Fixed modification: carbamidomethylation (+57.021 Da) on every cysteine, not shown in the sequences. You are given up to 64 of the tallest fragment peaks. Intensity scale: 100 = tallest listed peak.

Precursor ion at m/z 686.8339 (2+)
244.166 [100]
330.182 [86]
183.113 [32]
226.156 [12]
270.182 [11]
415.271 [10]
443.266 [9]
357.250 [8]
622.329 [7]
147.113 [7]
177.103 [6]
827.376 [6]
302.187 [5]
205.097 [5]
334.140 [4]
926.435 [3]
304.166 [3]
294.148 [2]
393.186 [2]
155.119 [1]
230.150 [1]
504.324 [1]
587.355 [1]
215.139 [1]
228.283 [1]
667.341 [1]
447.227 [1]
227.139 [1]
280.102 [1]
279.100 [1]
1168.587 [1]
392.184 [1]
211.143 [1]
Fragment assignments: [(147.113, "y1"), (667.341, "y6"), (827.376, "y7"), (926.435, "y8"), (1168.587, "y10"), (205.097, "b2"), (334.140, "b3"), (447.227, "b4"), (177.103, "a2")]
Putative peptide: GFELVCAQSYAK
P(correct): 90%
Other candidates: none found
Mods: only the fixed ones | Monoisotopic mass: 1371.6493 Da | Mass error: +2.9 ppm | Explained intensity: 10% | Protein match: Aspartate aminotransferase (A0A8R1WID8) | Species: Bombyx mori | Observed mass: 1371.653 Da

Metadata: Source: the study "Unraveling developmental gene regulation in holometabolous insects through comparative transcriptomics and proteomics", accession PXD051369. Source species: Bombyx mori. Digestion was done with trypsin. Instrument used: Orbitrap Exploris 480. Fragmentation used: HCD.